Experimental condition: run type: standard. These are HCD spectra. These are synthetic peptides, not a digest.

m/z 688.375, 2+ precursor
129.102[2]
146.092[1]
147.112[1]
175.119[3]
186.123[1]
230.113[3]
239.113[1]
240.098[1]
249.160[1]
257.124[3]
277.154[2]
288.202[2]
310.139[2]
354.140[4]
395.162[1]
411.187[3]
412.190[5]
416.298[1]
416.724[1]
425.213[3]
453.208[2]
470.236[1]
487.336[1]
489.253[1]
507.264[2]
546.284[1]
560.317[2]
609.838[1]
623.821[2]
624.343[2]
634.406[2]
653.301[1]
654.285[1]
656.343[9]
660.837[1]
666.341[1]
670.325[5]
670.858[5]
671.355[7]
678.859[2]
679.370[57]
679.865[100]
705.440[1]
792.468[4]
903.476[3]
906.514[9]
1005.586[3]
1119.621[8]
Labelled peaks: 175.12 = y(1); 288.20 = y(2); 416.30 = y(3); 487.34 = y(4); 634.41 = y(5); 705.44 = y(6); 792.47 = y(7); 906.51 = y(8); 1005.59 = y(9); 1119.62 = y(10); 560.32 = y(10) 2+; 624.34 = y(11) 2+; 257.12 = b(2); 470.24 = b(4); 239.11 = b(2)-H2O; 240.10 = b(2)-NH3; 354.14 = b(3)-NH3; 453.21 = b(4)-NH3; 653.30 = b(6)-H2O; 654.29 = b(6)-NH3; 679.37 = precursor-H2O 2+; 679.87 = precursor-NH3 2+
Putative peptide: QQNVNSAFAKLR
Chance of being right: 0.99
Chemical formula: C59H98N20O18 | Explained intensity: 76% | Measured neutral mass: 1374.735 Da